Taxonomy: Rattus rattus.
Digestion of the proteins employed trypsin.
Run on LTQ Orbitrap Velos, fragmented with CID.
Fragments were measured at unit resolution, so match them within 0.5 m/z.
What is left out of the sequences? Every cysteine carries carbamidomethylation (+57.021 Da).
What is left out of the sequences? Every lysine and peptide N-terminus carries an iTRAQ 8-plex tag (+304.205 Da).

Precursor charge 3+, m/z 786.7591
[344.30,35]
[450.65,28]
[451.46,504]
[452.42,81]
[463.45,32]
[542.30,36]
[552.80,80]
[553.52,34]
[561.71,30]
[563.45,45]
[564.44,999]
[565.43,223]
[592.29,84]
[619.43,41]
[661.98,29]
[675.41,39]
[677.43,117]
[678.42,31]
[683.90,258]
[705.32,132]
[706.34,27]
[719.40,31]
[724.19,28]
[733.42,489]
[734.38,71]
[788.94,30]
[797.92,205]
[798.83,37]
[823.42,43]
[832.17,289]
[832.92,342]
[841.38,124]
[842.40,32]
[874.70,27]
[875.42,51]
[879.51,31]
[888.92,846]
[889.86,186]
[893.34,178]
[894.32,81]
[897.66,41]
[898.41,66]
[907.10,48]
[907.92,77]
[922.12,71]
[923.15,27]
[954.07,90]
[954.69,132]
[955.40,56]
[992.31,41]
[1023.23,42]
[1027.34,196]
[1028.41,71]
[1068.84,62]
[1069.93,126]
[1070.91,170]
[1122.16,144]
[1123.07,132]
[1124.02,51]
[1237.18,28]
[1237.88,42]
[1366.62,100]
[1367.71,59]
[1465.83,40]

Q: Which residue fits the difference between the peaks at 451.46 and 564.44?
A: The two peaks differ by 112.98; this matches leucine or isoleucine (L/I), residue mass 113.08.

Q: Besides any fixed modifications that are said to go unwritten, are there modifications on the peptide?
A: Negative.

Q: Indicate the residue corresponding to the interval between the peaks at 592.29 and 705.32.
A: Subtraction gives 113.03, which matches the residue mass of leucine or isoleucine (L/I) (113.08).

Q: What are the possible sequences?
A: SAELGCTVDEVESLIK
Match confidence: very high, 99%

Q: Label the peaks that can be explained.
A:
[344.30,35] ?
[450.65,28] ?
[451.46,504] y1
[452.42,81] y1 13C
[463.45,32] b2
[542.30,36] ?
[552.80,80] ?
[553.52,34] ?
[561.71,30] ?
[563.45,45] ?
[564.44,999] y2
[565.43,223] y2 13C
[592.29,84] b3
[619.43,41] ?
[661.98,29] ?
[675.41,39] ?
[677.43,117] y3
[678.42,31] y3 13C
[683.90,258] b10^2
[705.32,132] b4
[706.34,27] b4 13C
[719.40,31] ?
[724.19,28] ?
[733.42,489] b11^2
[734.38,71] ?
[788.94,30] b12-H2O^2
[797.92,205] b12^2
[798.83,37] ?
[823.42,43] ?
[832.17,289] ?
[832.92,342] ?
[841.38,124] b13^2
[842.40,32] ?
[874.70,27] ?
[875.42,51] ?
[879.51,31] ?
[888.92,846] b14-H2O^2
[889.86,186] ?
[893.34,178] y5
[894.32,81] y5 13C
[897.66,41] ?
[898.41,66] ?
[907.10,48] ?
[907.92,77] ?
[922.12,71] ?
[923.15,27] ?
[954.07,90] ?
[954.69,132] b15^2
[955.40,56] ?
[992.31,41] ?
[1023.23,42] ?
[1027.34,196] ?
[1028.41,71] ?
[1068.84,62] ?
[1069.93,126] ?
[1070.91,170] ?
[1122.16,144] ?
[1123.07,132] ?
[1124.02,51] ?
[1237.18,28] ?
[1237.88,42] ?
[1366.62,100] b10
[1367.71,59] b10 13C
[1465.83,40] b11

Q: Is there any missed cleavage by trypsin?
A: No.

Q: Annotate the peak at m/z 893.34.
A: m/z 893.34: y5, the last 5 residues (ESLIK), charge 1+.